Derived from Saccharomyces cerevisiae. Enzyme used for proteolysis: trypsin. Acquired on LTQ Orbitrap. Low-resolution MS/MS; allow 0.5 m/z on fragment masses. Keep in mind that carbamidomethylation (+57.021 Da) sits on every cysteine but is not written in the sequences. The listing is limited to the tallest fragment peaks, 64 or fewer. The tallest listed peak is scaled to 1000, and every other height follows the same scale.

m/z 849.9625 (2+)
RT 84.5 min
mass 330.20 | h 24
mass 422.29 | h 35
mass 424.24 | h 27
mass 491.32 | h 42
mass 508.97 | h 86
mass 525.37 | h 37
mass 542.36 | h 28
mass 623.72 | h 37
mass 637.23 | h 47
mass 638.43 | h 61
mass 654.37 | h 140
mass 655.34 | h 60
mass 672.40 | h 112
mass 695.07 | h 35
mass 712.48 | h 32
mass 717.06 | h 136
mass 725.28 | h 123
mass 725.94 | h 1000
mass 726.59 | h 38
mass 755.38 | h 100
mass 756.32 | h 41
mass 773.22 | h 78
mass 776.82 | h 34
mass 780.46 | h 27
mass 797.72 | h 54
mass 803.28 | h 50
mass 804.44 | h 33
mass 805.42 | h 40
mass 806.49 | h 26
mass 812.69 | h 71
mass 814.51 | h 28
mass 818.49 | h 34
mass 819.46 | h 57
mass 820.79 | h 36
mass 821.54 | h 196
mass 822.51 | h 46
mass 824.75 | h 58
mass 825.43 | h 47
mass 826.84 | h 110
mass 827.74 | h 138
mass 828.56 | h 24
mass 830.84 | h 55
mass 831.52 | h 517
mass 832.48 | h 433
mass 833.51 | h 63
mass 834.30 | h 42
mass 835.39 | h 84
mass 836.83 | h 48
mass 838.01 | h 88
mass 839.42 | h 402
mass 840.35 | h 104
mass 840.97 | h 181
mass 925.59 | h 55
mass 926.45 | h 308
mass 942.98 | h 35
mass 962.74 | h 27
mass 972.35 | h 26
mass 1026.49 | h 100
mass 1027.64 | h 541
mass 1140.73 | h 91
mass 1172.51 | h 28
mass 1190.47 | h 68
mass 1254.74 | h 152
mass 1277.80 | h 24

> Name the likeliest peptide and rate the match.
{"FTPVNITSPNLSFQK(+6.02)": "confident, 99%"}

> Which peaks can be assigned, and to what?
y13 2+	725.94
y9	1027.64
y7	839.42
y8	926.45
y7-H2O	821.54
parent-H2O 2+	840.97
y11	1254.74
b6-H2O	654.37
y13-H2O 2+	717.06
y6-NH3	725.28
b6	672.40
y7 13C	840.35
b7-H2O	755.38
y10	1140.73
b5-NH3	542.36